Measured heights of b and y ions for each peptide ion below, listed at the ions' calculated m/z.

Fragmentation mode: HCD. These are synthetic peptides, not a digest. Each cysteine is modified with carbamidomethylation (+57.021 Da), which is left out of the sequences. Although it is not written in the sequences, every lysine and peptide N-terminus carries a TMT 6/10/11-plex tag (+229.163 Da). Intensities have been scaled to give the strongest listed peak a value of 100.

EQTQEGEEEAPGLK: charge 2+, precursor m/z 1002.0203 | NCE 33
-----
<mz>359.213</mz><i>24.0</i> [b1]
<mz>376.276</mz><i>39.0</i> [y1]
<mz>487.271</mz><i>19.0</i> [b2]
<mz>489.360</mz><i>6.0</i> [y2]
<mz>546.381</mz><i>5.0</i> [y3]
<mz>588.319</mz><i>14.0</i> [b3]
<mz>643.434</mz><i>100.0</i> [y4]
<mz>714.471</mz><i>29.0</i> [y5]
<mz>716.378</mz><i>16.0</i> [b4]
<mz>843.514</mz><i>10.0</i> [y6]
<mz>845.420</mz><i>22.0</i> [b5]
<mz>902.442</mz><i>5.0</i> [b6]
<mz>972.556</mz><i>9.0</i> [y7]
<mz>1031.484</mz><i>12.0</i> [b7]
<mz>1101.599</mz><i>2.0</i> [y8]
<mz>1158.620</mz><i>11.0</i> [y9]
<mz>1160.527</mz><i>8.0</i> [b8]
<mz>1287.663</mz><i>4.0</i> [y10]
<mz>1289.569</mz><i>15.0</i> [b9]
<mz>1360.607</mz><i>17.0</i> [b10]
<mz>1415.722</mz><i>3.0</i> [y11]
<mz>1514.681</mz><i>1.0</i> [b12]
<mz>1516.769</mz><i>2.0</i> [y12]
<mz>1627.765</mz><i>2.0</i> [b13]
<mz>1644.828</mz><i>1.0</i> [y13]
-----

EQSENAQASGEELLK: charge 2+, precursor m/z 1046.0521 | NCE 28
-----
<mz>359.213</mz><i>39.0</i> [b1]
<mz>376.276</mz><i>100.0</i> [y1]
<mz>487.271</mz><i>31.0</i> [b2]
<mz>489.360</mz><i>39.0</i> [y2]
<mz>574.303</mz><i>16.0</i> [b3]
<mz>602.444</mz><i>32.0</i> [y3]
<mz>703.346</mz><i>29.0</i> [b4]
<mz>731.486</mz><i>20.0</i> [y4]
<mz>817.389</mz><i>22.0</i> [b5]
<mz>860.529</mz><i>3.0</i> [y5]
<mz>866.949</mz><i>2.0</i> [y14^2]
<mz>888.426</mz><i>27.0</i> [b6]
<mz>917.551</mz><i>20.0</i> [y6]
<mz>1004.583</mz><i>29.0</i> [y7]
<mz>1016.485</mz><i>35.0</i> [b7]
<mz>1075.620</mz><i>30.0</i> [y8]
<mz>1087.522</mz><i>25.0</i> [b8]
<mz>1174.554</mz><i>12.0</i> [b9]
<mz>1203.678</mz><i>13.0</i> [y9]
<mz>1231.575</mz><i>2.0</i> [b10]
<mz>1274.715</mz><i>10.0</i> [y10]
<mz>1360.618</mz><i>6.0</i> [b11]
<mz>1388.758</mz><i>11.0</i> [y11]
<mz>1489.660</mz><i>9.0</i> [b12]
<mz>1517.801</mz><i>3.0</i> [y12]
<mz>1602.745</mz><i>6.0</i> [b13]
<mz>1604.833</mz><i>6.0</i> [y13]
<mz>1715.828</mz><i>7.0</i> [b14]
<mz>1732.891</mz><i>3.0</i> [y14]
-----

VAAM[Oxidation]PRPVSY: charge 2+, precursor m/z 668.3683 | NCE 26
-----
<mz>269.113</mz><i>14.0</i> [y2]
<mz>329.239</mz><i>89.0</i> [b1]
<mz>400.276</mz><i>36.0</i> [b2]
<mz>436.255</mz><i>68.0</i> [b6^2]
<mz>465.234</mz><i>25.0</i> [y4]
<mz>471.313</mz><i>29.0</i> [b3]
<mz>534.315</mz><i>19.0</i> [b8^2]
<mz>577.831</mz><i>36.0</i> [b9^2]
<mz>618.348</mz><i>60.0</i> [b4]
<mz>718.388</mz><i>60.0</i> [y6]
<mz>936.461</mz><i>26.0</i> [y8]
<mz>1007.498</mz><i>100.0</i> [y9]
-----

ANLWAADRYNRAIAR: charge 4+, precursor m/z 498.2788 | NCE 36
-----
<mz>175.119</mz><i>32.3</i> [y1]
<mz>246.156</mz><i>9.7</i> [y2]
<mz>301.207</mz><i>16.1</i> [b1]
<mz>340.533</mz><i>54.8</i> [y8^3]
<mz>359.240</mz><i>9.7</i> [y3]
<mz>402.555</mz><i>3.2</i> [y10^3]
<mz>415.250</mz><i>93.6</i> [b2]
<mz>426.234</mz><i>3.2</i> [y11^3]
<mz>430.277</mz><i>22.6</i> [y4]
<mz>432.246</mz><i>12.9</i> [y7^2]
<mz>488.260</mz><i>6.5</i> [y12^3]
<mz>510.297</mz><i>16.1</i> [y8^2]
<mz>520.946</mz><i>12.9</i> [b11^3]
<mz>525.955</mz><i>3.2</i> [y13^3]
<mz>528.334</mz><i>100.0</i> [b3]
<mz>563.969</mz><i>9.7</i> [y14^3]
<mz>564.312</mz><i>12.9</i> [b8^2]
<mz>582.320</mz><i>9.7</i> [b13^3]
<mz>605.999</mz><i>9.7</i> [b14^3]
<mz>638.847</mz><i>6.5</i> [y11^2]
<mz>702.865</mz><i>3.2</i> [b10^2]
<mz>714.414</mz><i>9.7</i> [b4]
<mz>731.887</mz><i>3.2</i> [y12^2]
<mz>785.451</mz><i>3.2</i> [b5]
<mz>971.515</mz><i>6.5</i> [b7]
-----

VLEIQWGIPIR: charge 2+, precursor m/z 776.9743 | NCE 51
-----
<mz>175.119</mz><i>61.0</i> [y1]
<mz>288.203</mz><i>5.0</i> [y2]
<mz>329.239</mz><i>73.0</i> [b1]
<mz>385.256</mz><i>24.0</i> [y3]
<mz>442.323</mz><i>43.0</i> [b2]
<mz>498.340</mz><i>4.0</i> [y4]
<mz>555.361</mz><i>5.0</i> [y5]
<mz>571.365</mz><i>100.0</i> [b3]
<mz>684.449</mz><i>23.0</i> [b4]
<mz>741.441</mz><i>4.0</i> [y6]
<mz>812.508</mz><i>17.0</i> [b5]
<mz>869.499</mz><i>3.0</i> [y7]
<mz>982.583</mz><i>3.0</i> [y8]
<mz>1055.609</mz><i>1.0</i> [b7]
-----

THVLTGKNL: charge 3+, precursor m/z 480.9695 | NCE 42
-----
<mz>234.642</mz><i>21.0</i> [b2^2]
<mz>284.176</mz><i>7.0</i> [b3^2]
<mz>331.218</mz><i>23.0</i> [b1]
<mz>340.718</mz><i>1.0</i> [b4^2]
<mz>468.277</mz><i>100.0</i> [b2]
<mz>567.345</mz><i>15.0</i> [b3]
<mz>603.403</mz><i>3.0</i> [y3]
<mz>660.424</mz><i>9.0</i> [y4]
<mz>680.429</mz><i>1.0</i> [b4]
<mz>761.472</mz><i>11.0</i> [y5]
<mz>874.556</mz><i>3.0</i> [y6]
-----

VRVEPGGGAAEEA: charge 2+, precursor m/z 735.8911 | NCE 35
-----
<mz>219.098</mz><i>7.0</i> [y2]
<mz>329.239</mz><i>5.0</i> [b1]
<mz>348.140</mz><i>2.0</i> [y3]
<mz>419.177</mz><i>2.0</i> [y4]
<mz>434.266</mz><i>4.0</i> [b6^2]
<mz>462.777</mz><i>4.0</i> [b7^2]
<mz>485.340</mz><i>7.0</i> [b2]
<mz>491.288</mz><i>23.0</i> [b8^2]
<mz>526.806</mz><i>61.0</i> [b9^2]
<mz>562.325</mz><i>64.0</i> [b10^2]
<mz>584.408</mz><i>4.0</i> [b3]
<mz>626.846</mz><i>100.0</i> [b11^2]
<mz>691.367</mz><i>53.0</i> [b12^2]
<mz>713.451</mz><i>27.0</i> [b4]
<mz>758.332</mz><i>12.0</i> [y9]
<mz>867.525</mz><i>5.0</i> [b6]
<mz>924.546</mz><i>5.0</i> [b7]
<mz>981.568</mz><i>9.0</i> [b8]
<mz>1052.605</mz><i>16.0</i> [b9]
<mz>1123.642</mz><i>14.0</i> [b10]
<mz>1252.685</mz><i>11.0</i> [b11]
-----

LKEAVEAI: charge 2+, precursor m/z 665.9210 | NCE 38
-----
<mz>132.102</mz><i>6.0</i> [y1]
<mz>203.139</mz><i>6.0</i> [y2]
<mz>343.254</mz><i>6.0</i> [b1]
<mz>450.800</mz><i>57.0</i> [b4^2]
<mz>500.334</mz><i>43.0</i> [b5^2]
<mz>564.855</mz><i>100.0</i> [b6^2]
<mz>600.374</mz><i>34.0</i> [b7^2]
<mz>700.512</mz><i>1.0</i> [b2]
<mz>829.555</mz><i>3.0</i> [b3]
<mz>900.592</mz><i>5.0</i> [b4]
<mz>988.588</mz><i>3.0</i> [y7]
<mz>999.660</mz><i>3.0</i> [b5]
<mz>1128.703</mz><i>3.0</i> [b6]
-----

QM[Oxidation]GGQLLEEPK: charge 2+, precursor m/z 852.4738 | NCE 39
-----
<mz>358.229</mz><i>34.0</i> [b1]
<mz>376.276</mz><i>15.0</i> [y1]
<mz>473.328</mz><i>100.0</i> [y2]
<mz>505.264</mz><i>3.0</i> [b2]
<mz>562.286</mz><i>2.0</i> [b3]
<mz>602.371</mz><i>15.0</i> [y3]
<mz>619.307</mz><i>2.0</i> [b4]
<mz>731.414</mz><i>13.0</i> [y4]
<mz>747.366</mz><i>7.0</i> [b5]
<mz>844.498</mz><i>9.0</i> [y5]
<mz>860.450</mz><i>4.0</i> [b6]
<mz>957.582</mz><i>4.0</i> [y6]
<mz>973.534</mz><i>1.0</i> [b7]
<mz>1102.576</mz><i>2.0</i> [b8]
<mz>1199.683</mz><i>2.0</i> [y9]
<mz>1231.619</mz><i>2.0</i> [b9]
-----

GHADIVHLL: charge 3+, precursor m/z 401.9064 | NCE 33
-----
<mz>132.102</mz><i>4.0</i> [y1]
<mz>212.629</mz><i>28.0</i> [b2^2]
<mz>245.186</mz><i>10.0</i> [y2]
<mz>248.147</mz><i>5.0</i> [b3^2]
<mz>287.192</mz><i>12.0</i> [b1]
<mz>305.661</mz><i>100.0</i> [b4^2]
<mz>362.203</mz><i>68.0</i> [b5^2]
<mz>382.245</mz><i>11.0</i> [y3]
<mz>411.737</mz><i>12.0</i> [b6^2]
<mz>424.251</mz><i>30.0</i> [b2]
<mz>480.267</mz><i>7.0</i> [b7^2]
<mz>481.313</mz><i>3.0</i> [y4]
<mz>495.288</mz><i>4.0</i> [b3]
<mz>594.397</mz><i>1.0</i> [y5]
<mz>610.315</mz><i>47.0</i> [b4]
<mz>709.424</mz><i>1.0</i> [y6]
<mz>723.399</mz><i>32.0</i> [b5]
<mz>822.467</mz><i>40.0</i> [b6]
-----